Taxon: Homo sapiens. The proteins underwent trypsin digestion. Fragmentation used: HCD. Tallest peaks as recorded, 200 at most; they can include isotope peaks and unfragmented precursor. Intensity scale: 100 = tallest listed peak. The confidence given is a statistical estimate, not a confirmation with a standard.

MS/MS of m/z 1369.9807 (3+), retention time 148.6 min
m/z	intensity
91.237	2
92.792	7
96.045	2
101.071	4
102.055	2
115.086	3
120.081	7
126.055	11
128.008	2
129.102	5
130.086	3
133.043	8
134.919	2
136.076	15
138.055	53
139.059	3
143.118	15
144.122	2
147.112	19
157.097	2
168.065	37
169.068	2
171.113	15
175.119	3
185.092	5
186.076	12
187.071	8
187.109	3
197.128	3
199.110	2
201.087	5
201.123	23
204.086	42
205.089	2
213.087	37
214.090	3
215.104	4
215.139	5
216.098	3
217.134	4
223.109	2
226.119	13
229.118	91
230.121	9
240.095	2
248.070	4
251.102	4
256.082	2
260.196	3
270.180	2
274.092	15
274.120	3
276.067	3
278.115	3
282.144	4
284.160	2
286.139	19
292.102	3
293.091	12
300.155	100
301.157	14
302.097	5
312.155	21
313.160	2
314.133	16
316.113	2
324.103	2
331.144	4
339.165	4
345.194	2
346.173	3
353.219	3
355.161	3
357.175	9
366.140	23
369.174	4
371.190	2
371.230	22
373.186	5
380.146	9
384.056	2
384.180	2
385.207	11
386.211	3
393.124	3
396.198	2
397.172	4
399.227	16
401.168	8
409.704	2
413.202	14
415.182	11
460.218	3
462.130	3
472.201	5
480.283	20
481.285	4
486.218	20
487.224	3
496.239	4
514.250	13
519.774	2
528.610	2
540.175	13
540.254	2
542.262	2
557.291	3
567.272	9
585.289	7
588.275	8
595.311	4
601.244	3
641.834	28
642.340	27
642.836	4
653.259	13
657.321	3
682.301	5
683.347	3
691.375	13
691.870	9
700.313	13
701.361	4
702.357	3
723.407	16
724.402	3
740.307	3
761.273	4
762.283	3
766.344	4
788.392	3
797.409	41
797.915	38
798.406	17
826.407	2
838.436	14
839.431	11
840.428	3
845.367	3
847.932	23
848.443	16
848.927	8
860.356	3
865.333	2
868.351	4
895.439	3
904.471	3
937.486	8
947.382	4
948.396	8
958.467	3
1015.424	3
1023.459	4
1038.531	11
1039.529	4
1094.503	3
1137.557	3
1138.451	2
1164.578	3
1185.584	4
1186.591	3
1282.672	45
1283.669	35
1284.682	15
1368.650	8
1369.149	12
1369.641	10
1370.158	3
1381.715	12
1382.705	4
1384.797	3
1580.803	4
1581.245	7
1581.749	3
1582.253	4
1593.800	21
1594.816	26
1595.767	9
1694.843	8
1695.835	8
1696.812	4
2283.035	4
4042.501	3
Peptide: VEAVDADC(+57.02)SPQFSQIC(+57.02)SYEIITPDVPFTVDKDGYIK via the M+1 peak
ID confidence: high
Mods: carbamidomethylation on C8 and carbamidomethylation on C16
Formula: C182H276N42O62S2
Protein: Calsyntenin-1 (CLSTN1, O94985)
Position in protein: 185-220
Identified fragments:
101.07	Imm-Q
102.06	Imm-E
120.08	Imm-F
129.10	y1-H2O
130.09	y1-NH3
133.04	Imm-C(cam)
136.08	Imm-Y
143.12	internal AV-CO
144.12	internal AV-CO 13C
147.11	y1
157.10	internal SP-CO
171.11	internal AV
185.09	internal SP
187.07	internal DA
187.11	internal VD-CO
197.13	internal VP
201.09	internal EA
201.12	a2
213.09	internal PD
214.09	internal PD 13C
215.10	internal VD
215.14	internal IT
216.10	internal SQ
223.11	internal SY-CO
226.12	internal PQ
229.12	b2
230.12	b2 13C
248.07	internal C(+57.02)S
251.10	internal SY
260.20	y2
274.12	internal IC(+57.02)
276.07	internal DC(+57.02)
282.14	b3-H2O
286.14	internal AVD
300.16	b3
301.16	b3 13C
302.10	internal DAD
312.16	internal PDV
313.16	internal PDV 13C
314.13	internal TPD
346.17	internal PFT
357.18	internal AVDA
371.23	a4
373.19	internal PQF
380.15	internal SYE
399.23	b4
401.17	internal VDAD
413.20	internal TPDV
415.18	internal EAVD
460.22	internal SPQF
462.13	internal DADC(+57.02)
480.28	y4
481.29	y4 13C
496.24	b5-H2O
514.25	b5
519.77	y9(2+)
540.18	internal C(+57.02)SYE
557.29	a6
567.27	b6-H2O
585.29	b6
588.28	internal PQFSQ
595.31	y5
641.83	y11(2+)
642.34	y11(2+) 13C
657.32	internal PDVPFT
682.30	b7-H2O
691.38	y12(2+)
700.31	b7
701.36	internal PQFSQI
723.41	y6
788.39	y14-H2O(2+)
797.41	y14(2+)
797.92	y14(2+) 13C
838.44	y7
847.93	y15(2+)
860.36	b8
904.47	y16(2+)
937.49	y8
947.38	b9
1038.53	y9
1039.53	y9 13C
1282.67	y11
1283.67	y11 13C
1284.68	y11 13C2
1369.64	p(3+)
1381.72	y12
1580.80	y27(2+)
1593.80	y14
1594.82	y14 13C
1694.84	y15
1695.84	y15 13C